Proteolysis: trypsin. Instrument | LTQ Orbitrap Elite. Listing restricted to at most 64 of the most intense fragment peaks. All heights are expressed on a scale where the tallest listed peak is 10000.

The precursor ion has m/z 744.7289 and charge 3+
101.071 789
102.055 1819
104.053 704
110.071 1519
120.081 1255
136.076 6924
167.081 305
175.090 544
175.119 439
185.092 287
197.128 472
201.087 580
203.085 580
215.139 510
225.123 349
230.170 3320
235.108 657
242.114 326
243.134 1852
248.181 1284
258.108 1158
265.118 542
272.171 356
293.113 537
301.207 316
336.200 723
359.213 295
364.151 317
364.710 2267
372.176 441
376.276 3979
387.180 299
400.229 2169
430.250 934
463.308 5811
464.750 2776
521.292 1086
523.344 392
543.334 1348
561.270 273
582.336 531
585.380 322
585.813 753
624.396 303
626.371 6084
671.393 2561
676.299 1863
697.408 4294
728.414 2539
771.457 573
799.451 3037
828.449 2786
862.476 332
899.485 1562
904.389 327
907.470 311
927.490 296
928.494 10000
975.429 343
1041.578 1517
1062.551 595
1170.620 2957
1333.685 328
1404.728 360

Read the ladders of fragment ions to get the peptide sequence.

Taking the precursor at m/z 744.7289 with its charge of 3+, we get a neutral mass of 2231.165 Da.

The y ions, taken from the C-terminus, build up from water plus a proton (19.018):
y1 376.276: +357.258 = K(+229.16)
y2 463.308: +87.032 = S
y3 626.371: +163.063 = Y
y4 697.408: +71.037 = A
y5 828.449: +131.041 = M
y6 899.485: +71.036 = A
y7 1062.551: +163.066 = Y
Taking the last y ion from MH+ leaves 1169.62 = an open gap

b ladder (N-terminus first), start = proton (1.007):
b1 301.207: +300.200 = A with the terminal +229.16
b2 430.250: +129.043 = E
b3 543.334: +113.084 = L/I
b4 671.393: +128.059 = Q
b5 728.414: +57.021 = G
b6 799.451: +71.037 = A
b7 928.494: +129.043 = E
b8 1041.578: +113.084 = L/I
b9 1170.620: +129.042 = E
b10 1333.685: +163.065 = Y
b11 1404.728: +71.043 = A

Answer: the peptide is (+229.16)-AELQGAEIEYAMAYSK(+229.16), with calculated mass 2231.155 Da. Caveat: nothing in these steps tells L from I.

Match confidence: confident
Annotation:
m/z 376.276: y1
m/z 463.308: y2
m/z 626.371: y3
m/z 697.408: y4
m/z 828.449: y5
m/z 899.485: y6
m/z 1062.551: y7
m/z 301.207: b1
m/z 430.250: b2
m/z 543.334: b3
m/z 671.393: b4
m/z 728.414: b5
m/z 799.451: b6
m/z 928.494: b7
m/z 1041.578: b8
m/z 1170.620: b9
m/z 1333.685: b10
m/z 1404.728: b11
m/z 771.457: a6
m/z 175.090: internal AM-CO
m/z 201.087: internal AE
m/z 203.085: internal AM
m/z 215.139: internal EL-CO
m/z 225.123: internal EL-H2O
m/z 235.108: internal YA
m/z 243.134: internal EL
m/z 258.108: internal GAE
m/z 265.118: internal EY-CO
m/z 293.113: internal EY
m/z 364.151: internal EYA
m/z 372.176: internal EIE
m/z 101.071: imm. Q
m/z 102.055: imm. E
m/z 104.053: imm. M
m/z 136.076: imm. Y
m/z 230.170: whole tag